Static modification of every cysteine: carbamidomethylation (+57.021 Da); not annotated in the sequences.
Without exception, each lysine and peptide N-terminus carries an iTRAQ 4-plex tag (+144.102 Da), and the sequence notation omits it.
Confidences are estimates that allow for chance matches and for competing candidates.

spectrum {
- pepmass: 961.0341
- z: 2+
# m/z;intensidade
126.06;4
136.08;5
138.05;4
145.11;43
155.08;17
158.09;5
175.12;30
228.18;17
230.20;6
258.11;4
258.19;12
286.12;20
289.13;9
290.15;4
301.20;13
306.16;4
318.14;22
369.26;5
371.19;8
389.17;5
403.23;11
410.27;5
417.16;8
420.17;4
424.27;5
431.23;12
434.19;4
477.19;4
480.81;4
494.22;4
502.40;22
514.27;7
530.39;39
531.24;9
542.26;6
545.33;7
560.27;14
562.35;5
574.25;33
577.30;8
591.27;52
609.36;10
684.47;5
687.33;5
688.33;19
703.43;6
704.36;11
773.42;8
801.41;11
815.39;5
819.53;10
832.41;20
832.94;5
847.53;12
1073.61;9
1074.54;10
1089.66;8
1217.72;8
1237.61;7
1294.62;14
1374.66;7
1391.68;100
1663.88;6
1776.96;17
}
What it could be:
1) LKPGYLEQLPGMMR | 99%
PTMs: only the fixed ones
Elemental formula: C81[13C]6H145N21[15N]2O21S2
Error: -1.7 ppm
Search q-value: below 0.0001
Source protein: Glutathione S-transferase Mu 7 (Gstm7, Q80W21)
Precursor neutral mass: 1920.054 Da
Assignments: 136.08 immonium Y | 145.11 cleaved tag | 155.08 internal PG | 158.09 y1-NH3 | 175.12 y1 | 230.20 a1 | 258.11 internal EQ | 258.19 b1 | 286.12 internal PGM | 289.13 y2-NH3 | 306.16 y2 | 318.14 internal PGY | 371.19 internal LEQ | 417.16 internal PGMM | 420.17 y3-NH3 | 431.23 internal PGYL | 477.19 y4-NH3 | 494.22 y4 | 502.40 a2 | 530.39 b2 | 545.33 b7^2+ | 560.27 internal PGYLE | 574.25 y5-NH3 | 591.27 y5 | 609.36 b8^2+ | 684.47 b4 | 687.33 y6-NH3 | 688.33 internal PGYLEQ | 704.36 y6 | 815.39 y7-NH3 | 819.53 a5 | 832.41 y7 | 847.53 b5 | 1074.54 y9 | 1089.66 b7 | 1217.72 b8 | 1237.61 y10 | 1294.62 y11 | 1374.66 y12-NH3 | 1391.68 y12 | 1663.88 y13

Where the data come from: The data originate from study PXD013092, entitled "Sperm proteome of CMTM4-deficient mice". Biological source: Mus musculus. Sample details: material: sperm; itraq mix: Cmtm4 knockout and wild type. Proteins were proteolysed with trypsin. Instrument: Q Exactive.